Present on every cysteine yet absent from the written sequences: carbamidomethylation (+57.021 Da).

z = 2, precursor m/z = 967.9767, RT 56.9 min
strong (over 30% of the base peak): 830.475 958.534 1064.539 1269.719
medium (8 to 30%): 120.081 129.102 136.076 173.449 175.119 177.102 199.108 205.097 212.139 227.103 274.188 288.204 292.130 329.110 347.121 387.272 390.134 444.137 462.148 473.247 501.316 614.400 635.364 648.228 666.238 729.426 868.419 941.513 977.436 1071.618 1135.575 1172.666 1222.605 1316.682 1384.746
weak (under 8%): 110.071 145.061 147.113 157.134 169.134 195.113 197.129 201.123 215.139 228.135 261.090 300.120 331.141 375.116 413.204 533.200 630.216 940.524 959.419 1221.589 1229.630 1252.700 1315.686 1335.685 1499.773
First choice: GFSGSDDPTIQTDINLVR (confident, 99%)
Elemental formula: C82H131N23O31
Monoisotopic mass: 1933.9381 Da
Mass error: +0.4 ppm
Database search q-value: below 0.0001
Observed mass: 1933.939 Da
Residues the ladder does not order: G1-F2, G4-S5
Fragment assignments: 175.119: y1 | 274.188: y2 | 387.272: y3 | 501.316: y4 | 614.400: y5 | 729.426: y6 | 830.475: y7 | 958.534: y8 | 1071.618: y9 | 1172.666: y10 | 1269.719: y11 | 635.364: y11²⁺ | 1384.746: y12 | 1499.773: y13 | 205.097: b2 | 292.130: b3 | 666.238: b7 | 940.524: y8-H2O | 941.513: y8-NH3 | 1252.700: y11-NH3 | 331.141: b4-H2O | 533.200: b6-H2O | 648.228: b7-H2O | 959.419: b10-H2O | 177.102: a2 | 145.061: internal SG | 197.129: internal TI-H2O | 199.108: internal PT | 215.139: internal TI | 228.135: internal IN | 347.121: internal SGSD | 375.116: internal GSDD | 120.081: F immonium

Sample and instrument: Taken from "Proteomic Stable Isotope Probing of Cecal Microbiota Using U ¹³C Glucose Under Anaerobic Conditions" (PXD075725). The sample: organism: mouse cecal microbiota; treatment: 100% U-13C glucose labelling; medium: deoxygenated M9 medium with 0.3 g/L sodium thioglycolate; setting: anaerobic incubation. Enzymatic digestion was performed using trypsin. Fragmentation was carried out by HCD, with Orbitrap Fusion Lumos as the instrument.